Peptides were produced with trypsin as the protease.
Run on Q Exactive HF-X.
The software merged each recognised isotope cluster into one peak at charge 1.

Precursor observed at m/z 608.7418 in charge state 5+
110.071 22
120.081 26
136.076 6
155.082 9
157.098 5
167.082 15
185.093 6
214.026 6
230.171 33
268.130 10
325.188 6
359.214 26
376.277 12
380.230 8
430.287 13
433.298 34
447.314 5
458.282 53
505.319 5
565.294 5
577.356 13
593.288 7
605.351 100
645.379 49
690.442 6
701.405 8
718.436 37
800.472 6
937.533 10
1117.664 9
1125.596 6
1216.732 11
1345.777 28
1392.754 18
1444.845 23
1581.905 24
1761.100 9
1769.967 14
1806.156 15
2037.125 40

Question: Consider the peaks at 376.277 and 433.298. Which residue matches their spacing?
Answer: The interval measures 57.021 and matches glycine (G), residue mass 57.021.

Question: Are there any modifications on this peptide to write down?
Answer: Yes, this peptide has a TMT 6/10/11-plex tag on the N-terminus, a TMT 6/10/11-plex tag on K17 and a TMT 6/10/11-plex tag on K22.

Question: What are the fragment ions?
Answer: {"y1 +K[TMT6plex]": 376.277, "y2 +G": 433.298, "y4 +PD": 645.379, "y6 +K[TMT6plex]D": 1117.664, "y7 +V": 1216.732, "y8 +E": 1345.777, "y9 +V": 1444.845, "y10 +H": 1581.905, "y12 +GM": 1769.967, "y15 +PGL": 2037.125, "b1 +[TMT6plex]-E": 359.214, "b2 +V": 458.282, "b3 +F": 605.351, "b4 +L": 718.436, "a2": 430.287, "a3": 577.356, "a4": 690.442, "internal-PG": 155.082, "internal-PS-CO": 157.098, "internal-PS-H2O": 167.082, "internal-PS": 185.093, "internal-PGLG": 325.188, "internal-PGLGMH": 593.288, "internal-EVK[TMT6plex]D": 701.405, "imm. H": 110.071, "imm. F": 120.081, "tag ion": 230.171}

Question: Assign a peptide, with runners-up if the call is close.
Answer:
- [TMT6plex]-EVFLPSTPGLGMHVEVK[TMT6plex]DPDGK[TMT6plex], probability 99%